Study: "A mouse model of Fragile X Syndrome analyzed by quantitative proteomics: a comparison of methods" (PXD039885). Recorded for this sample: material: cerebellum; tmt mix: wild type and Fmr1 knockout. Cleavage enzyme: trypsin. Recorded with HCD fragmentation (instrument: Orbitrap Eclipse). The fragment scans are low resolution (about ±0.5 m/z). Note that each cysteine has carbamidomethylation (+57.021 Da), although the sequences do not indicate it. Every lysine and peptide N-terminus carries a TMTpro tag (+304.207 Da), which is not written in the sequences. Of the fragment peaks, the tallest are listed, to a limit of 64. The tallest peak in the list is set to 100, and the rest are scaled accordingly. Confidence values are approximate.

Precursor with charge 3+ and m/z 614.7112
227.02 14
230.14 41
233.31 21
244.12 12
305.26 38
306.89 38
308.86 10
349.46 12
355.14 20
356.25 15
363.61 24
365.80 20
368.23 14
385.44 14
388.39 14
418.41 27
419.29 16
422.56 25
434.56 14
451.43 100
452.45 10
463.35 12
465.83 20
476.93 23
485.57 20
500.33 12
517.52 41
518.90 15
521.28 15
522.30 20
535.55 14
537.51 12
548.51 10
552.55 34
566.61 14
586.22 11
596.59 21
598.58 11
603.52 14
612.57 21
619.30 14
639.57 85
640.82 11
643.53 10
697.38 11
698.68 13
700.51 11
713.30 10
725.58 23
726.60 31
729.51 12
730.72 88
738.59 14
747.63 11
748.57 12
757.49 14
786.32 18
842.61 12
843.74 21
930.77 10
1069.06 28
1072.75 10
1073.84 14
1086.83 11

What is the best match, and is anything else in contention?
{"LVVNLSSSVSTK": "99%"}

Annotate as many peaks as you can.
{"y_1": 451.43, "y_2": 552.55, "y_3": 639.57, "y_4": 738.59, "y_11^2+": 713.30, "b_1": 418.41, "b_2": 517.52, "b_4": 730.72, "b_5": 843.74, "b_6": 930.77, "b_3-18": 598.58, "b_8-18": 1086.83, "y_1 isotope": 452.45}

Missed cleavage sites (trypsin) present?
Zero.

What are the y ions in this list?
y1, y2, y3, y4 and y11.

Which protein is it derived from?
Rapamycin-insensitive companion of mTOR (Rictor, Q6QI06), residues 1619 to 1630.